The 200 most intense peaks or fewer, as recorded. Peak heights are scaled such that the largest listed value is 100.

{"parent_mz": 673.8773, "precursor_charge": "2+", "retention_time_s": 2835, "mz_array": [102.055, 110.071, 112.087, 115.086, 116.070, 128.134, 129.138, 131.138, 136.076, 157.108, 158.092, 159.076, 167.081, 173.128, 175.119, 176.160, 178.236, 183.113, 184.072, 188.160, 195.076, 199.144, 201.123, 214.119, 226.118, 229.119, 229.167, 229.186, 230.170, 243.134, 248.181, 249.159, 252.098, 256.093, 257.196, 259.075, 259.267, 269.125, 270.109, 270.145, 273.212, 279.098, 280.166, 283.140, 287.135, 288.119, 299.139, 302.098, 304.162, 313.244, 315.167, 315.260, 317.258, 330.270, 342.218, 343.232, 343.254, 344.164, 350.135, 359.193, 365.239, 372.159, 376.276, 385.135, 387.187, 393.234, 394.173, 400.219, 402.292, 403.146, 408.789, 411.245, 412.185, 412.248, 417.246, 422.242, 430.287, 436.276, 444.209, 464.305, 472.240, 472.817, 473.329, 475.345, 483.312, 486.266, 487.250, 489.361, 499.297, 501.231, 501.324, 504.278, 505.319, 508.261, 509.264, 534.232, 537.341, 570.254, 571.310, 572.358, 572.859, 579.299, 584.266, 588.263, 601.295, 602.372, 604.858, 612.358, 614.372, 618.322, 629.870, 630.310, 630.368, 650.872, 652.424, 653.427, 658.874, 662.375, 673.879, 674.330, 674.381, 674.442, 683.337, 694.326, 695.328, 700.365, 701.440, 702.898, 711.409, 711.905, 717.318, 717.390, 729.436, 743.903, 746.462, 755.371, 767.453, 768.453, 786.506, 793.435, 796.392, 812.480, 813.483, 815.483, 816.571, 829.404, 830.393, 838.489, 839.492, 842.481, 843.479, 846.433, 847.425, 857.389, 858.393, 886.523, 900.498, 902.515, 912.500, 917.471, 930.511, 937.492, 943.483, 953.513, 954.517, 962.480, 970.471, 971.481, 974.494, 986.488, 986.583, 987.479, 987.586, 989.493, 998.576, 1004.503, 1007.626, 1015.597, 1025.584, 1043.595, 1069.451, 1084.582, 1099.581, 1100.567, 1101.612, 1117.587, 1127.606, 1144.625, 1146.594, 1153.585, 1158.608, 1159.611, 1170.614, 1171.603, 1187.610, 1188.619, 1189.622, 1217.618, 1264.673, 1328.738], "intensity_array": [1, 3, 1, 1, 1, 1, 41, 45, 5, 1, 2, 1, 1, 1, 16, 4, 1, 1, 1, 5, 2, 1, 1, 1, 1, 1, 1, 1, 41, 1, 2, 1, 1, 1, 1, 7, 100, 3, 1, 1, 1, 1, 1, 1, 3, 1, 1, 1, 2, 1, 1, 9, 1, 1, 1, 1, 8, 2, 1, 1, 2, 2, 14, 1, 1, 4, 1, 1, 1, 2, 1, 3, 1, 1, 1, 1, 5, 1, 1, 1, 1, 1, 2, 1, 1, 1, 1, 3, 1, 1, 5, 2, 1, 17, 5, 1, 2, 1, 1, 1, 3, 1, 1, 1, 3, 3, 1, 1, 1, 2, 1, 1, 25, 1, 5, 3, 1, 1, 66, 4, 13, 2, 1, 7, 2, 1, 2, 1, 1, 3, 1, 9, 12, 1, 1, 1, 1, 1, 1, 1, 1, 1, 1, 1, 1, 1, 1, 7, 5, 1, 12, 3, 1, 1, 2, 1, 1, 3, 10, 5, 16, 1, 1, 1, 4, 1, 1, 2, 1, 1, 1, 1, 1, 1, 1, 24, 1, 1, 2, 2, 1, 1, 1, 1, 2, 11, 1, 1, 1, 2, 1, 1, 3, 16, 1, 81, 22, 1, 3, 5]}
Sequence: (tmt)-LSAEVNSIER, very high
Calculated mass: 1345.7404 Da
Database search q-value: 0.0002
Precursor neutral mass: 1345.740 Da
Order not fixed by the main ion series: none
Fragment matches: y(1) at 175.119 | y(2) at 304.162 | y(3) at 417.246 | y(4) at 504.278 | y(5) at 618.322 | y(6) at 717.390 | y(7) at 846.433 | y(8) at 917.471 | y(9) at 1004.503 | b(1) at 343.254 | b(2) at 430.287 | b(3) at 501.324 | b(4) at 630.368 | b(5) at 729.436 | b(6) at 843.479 | b(7) at 930.511 | b(8) at 1043.595 | y(1)-H2O at 157.108 | y(1)-NH3 at 158.092 | y(2)-NH3 at 287.135 | y(3)-NH3 at 400.219 | y(4)-H2O at 486.266 | y(4)-NH3 at 487.250 | y(5)-NH3 at 601.295 | y(6)-NH3 at 700.365 | y(7)-NH3 at 829.404 | y(9)-H2O at 986.488 | b(3)-H2O at 483.312 | b(4)-H2O at 612.358 | b(7)-H2O at 912.500 | b(8)-H2O at 1025.584 | a(1) at 315.260 | a(2) at 402.292 | a(3) at 473.329 | a(4) at 602.372 | a(5) at 701.440 | a(6) at 815.483 | a(7) at 902.515 | a(8) at 1015.597 | parent++ at 673.879 | internal SAE-H2O at 270.109 | internal SAE at 288.119 | internal NSI at 315.167 | internal SAEV at 387.187 | internal NSIE at 444.209 | immonium E at 102.055 | immonium R-NH3 at 112.087 | tag ion at 230.170 | reporter ion at 128.134 | reporter ion at 129.138 | reporter ion at 131.138 | parent++ isotope at 674.381

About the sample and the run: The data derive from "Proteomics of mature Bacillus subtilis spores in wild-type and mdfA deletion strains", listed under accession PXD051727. Sample: Bacillus subtilis PY79. Conditions of this sample: strain: PY79; material: mature spores; extract: high pH reversed-phase peptide fraction; fraction: 2. enzyme=trypsin. Tandem mass spectra were obtained on Orbitrap Fusion.